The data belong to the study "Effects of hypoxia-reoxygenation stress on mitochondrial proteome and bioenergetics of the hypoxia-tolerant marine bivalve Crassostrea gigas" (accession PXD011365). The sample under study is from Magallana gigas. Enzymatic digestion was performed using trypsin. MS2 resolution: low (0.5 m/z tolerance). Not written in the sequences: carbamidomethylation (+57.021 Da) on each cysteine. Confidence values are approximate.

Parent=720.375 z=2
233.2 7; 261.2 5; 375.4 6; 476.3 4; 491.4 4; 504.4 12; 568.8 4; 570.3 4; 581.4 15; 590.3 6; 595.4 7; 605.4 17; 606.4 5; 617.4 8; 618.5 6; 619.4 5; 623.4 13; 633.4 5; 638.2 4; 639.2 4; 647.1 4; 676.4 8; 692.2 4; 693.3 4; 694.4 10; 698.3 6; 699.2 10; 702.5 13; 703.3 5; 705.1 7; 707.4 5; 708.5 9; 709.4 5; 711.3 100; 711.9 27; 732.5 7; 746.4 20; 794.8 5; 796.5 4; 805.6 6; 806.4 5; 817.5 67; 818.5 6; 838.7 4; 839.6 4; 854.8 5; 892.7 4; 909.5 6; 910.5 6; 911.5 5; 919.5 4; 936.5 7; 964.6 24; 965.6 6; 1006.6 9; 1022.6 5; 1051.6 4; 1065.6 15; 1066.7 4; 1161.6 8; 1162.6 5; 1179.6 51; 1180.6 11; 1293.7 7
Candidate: FINTFAELDELK [0.99]
Modifications: none; Chemical formula: C67H102N14O21; Calculated mass: 1438.7344 Da; Share of listed intensity explained: 68%; Bonds covered: 11 of 11; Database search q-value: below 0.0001; Order not fixed by the main ion series: none
Ion assignments: 233.2 a2, 261.2 b2, 375.4 b3, 476.3 b4, 504.4 y4, 581.4 y10-18^2+, 590.3 y10^2+, 595.4 a5, 605.4 b5-18, 617.4 y5, 623.4 b5, 647.1 y11^2+, 676.4 b6-18, 694.4 b6, 711.3 prec-18^2+, 746.4 y6, 817.5 y7, 818.5 y7 isotope, 919.5 b8-17, 936.5 b8, 964.6 y8, 965.6 y8 isotope, 1051.6 b9, 1065.6 y9, 1066.7 y9 isotope, 1161.6 y10-18, 1179.6 y10, 1180.6 b10, 1293.7 b11